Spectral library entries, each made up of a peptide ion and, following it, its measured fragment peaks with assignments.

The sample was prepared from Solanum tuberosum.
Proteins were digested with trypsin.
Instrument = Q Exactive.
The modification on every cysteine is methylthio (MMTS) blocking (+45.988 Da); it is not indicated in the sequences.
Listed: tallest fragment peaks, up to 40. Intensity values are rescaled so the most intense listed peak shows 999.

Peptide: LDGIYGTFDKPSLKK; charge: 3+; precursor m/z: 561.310
102.06	95	?
110.07	157	?
120.08	279	immonium F
129.10	999	y1-H2O
130.08	281	?
133.09	237	?
136.08	822	immonium Y
143.12	401	?
147.11	389	y1
155.08	133	?
157.12	170	?
159.08	106	?
171.11	145	?
173.08	112	?
175.11	133	?
183.11	381	?
185.11	169	?
201.12	487	a2
203.10	274	?
221.10	151	?
229.12	422	b2
231.10	116	?
244.14	150	?
258.15	123	a3
275.21	152	y2
286.14	552	b3
298.17	92	?
322.14	90	internal YGT
353.22	219	?
371.23	95	?
426.27	113	internal KPSL
554.37	86	y5-H2O
572.38	318	y5
642.35	117	y11^2
700.47	192	y6
728.44	106	?
815.49	140	y7
962.57	148	y8
1120.63	258	y10
1283.70	118	y11
Confidence: 0.99

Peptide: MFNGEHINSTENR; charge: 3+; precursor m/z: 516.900
102.06	93	immonium E
104.05	999	immonium M
110.07	720	immonium H
120.08	572	immonium F
129.10	431	?
130.08	215	?
132.08	150	?
147.11	239	?
157.11	80	y1-H2O
159.09	133	?
172.07	103	internal NG
175.12	196	y1
187.10	108	?
206.10	443	?
223.16	124	?
242.16	75	?
249.09	71	?
251.13	907	a2
258.12	369	?
260.20	227	?
262.12	77	internal FN
267.10	87	?
272.14	101	y2-NH3
279.12	78	b2
289.16	322	y2
324.13	133	internal GEH
333.19	115	?
412.16	89	?
421.14	96	?
438.17	179	internal NGEH
473.30	88	?
485.74	106	y8^2
551.26	70	?
585.24	97	?
606.28	246	y5
635.79	68	y11^2
703.30	131	y6-NH3
720.33	873	y6
833.41	537	y7
970.47	217	y8
Confidence: 0.99

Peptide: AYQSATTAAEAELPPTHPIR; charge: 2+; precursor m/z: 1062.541
101.07	184	immonium Q
120.08	77	?
129.10	176	?
130.06	86	?
136.07	234	immonium Y
147.09	235	?
175.12	139	?
198.09	67	?
207.11	119	a2
235.11	89	b2
244.12	130	?
260.16	286	?
283.14	125	?
292.13	90	internal YQ
311.14	191	?
363.17	101	b3
385.26	215	y3
409.20	106	?
432.19	72	b4-H2O
522.31	81	?
551.31	70	?
556.27	85	?
570.30	105	?
684.32	70	?
720.42	82	y6
799.39	76	?
817.47	999	y7
930.55	194	y8
1001.41	557	?
1019.53	126	?
1045.51	98	?
1059.59	145	y9
1088.44	538	?
1130.64	211	y10
1259.68	181	y11
1289.67	91	?
1330.71	246	y12
1401.75	155	y13
1502.79	119	y14
1603.85	110	y15
Confidence: 0.99

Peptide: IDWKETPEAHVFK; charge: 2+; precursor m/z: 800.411
110.07	429	immonium H
129.10	737	y1-H2O
130.08	93	?
147.11	170	y1
159.09	999	immonium W
170.06	105	?
183.13	64	?
185.10	74	?
195.09	117	?
201.12	71	?
209.12	80	?
229.12	114	?
237.14	85	internal HV
294.18	315	y2
298.16	299	?
302.11	78	internal DW
308.17	69	internal AHV
315.18	224	internal WK
393.25	119	y3
415.20	84	b3
435.20	88	internal PEAH
444.22	83	internal WKE
530.31	124	y4
534.27	180	internal PEAHV
593.32	82	y10^2
601.35	125	y5
604.29	102	b10^2
635.31	92	?
654.32	77	b5-H2O
665.29	81	?
672.33	119	b5
686.36	75	y11^2
764.36	135	?
773.38	73	b6
827.44	410	y7
928.49	290	y8
1039.52	135	y9-H2O
1057.53	396	y9
1070.51	102	b9
1185.63	121	y10
Confidence: 0.99